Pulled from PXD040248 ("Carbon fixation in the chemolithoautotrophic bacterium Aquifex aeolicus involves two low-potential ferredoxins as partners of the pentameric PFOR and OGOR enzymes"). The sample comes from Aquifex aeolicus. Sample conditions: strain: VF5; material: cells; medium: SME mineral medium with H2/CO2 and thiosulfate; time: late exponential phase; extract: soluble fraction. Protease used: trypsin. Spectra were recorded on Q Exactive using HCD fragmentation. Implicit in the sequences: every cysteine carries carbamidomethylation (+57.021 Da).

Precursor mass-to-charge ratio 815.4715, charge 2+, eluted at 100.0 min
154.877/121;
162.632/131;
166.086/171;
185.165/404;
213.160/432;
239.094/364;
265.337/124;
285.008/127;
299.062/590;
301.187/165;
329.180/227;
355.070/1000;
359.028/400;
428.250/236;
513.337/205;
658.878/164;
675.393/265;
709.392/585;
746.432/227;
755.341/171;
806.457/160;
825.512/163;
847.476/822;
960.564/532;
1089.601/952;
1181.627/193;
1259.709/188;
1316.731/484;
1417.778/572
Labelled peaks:
* 1089.601 = y9
* 847.476 = y7
* 709.392 = y13^2
* 1417.778 = y13
* 960.564 = y8
* 1316.731 = y12
* 213.160 = b2
* 185.165 = a2
* 675.393 = y5
* 428.250 = b5
* 746.432 = y6
* 329.180 = int(LTGG)
* 1259.709 = y11
* 806.457 = precursor-H2O^2
Best match: VLTGGIEITAFQRPK
Estimated probability: 99%
PTMs: none
Chemical formula: C74H124N20O21
Mass error: +2.1 ppm
Intensity explained: 60%
Organism: Aquifex aeolicus
Precursor neutral mass: 1628.928 Da
Stretches of unproven order: V1-L2, F11-K15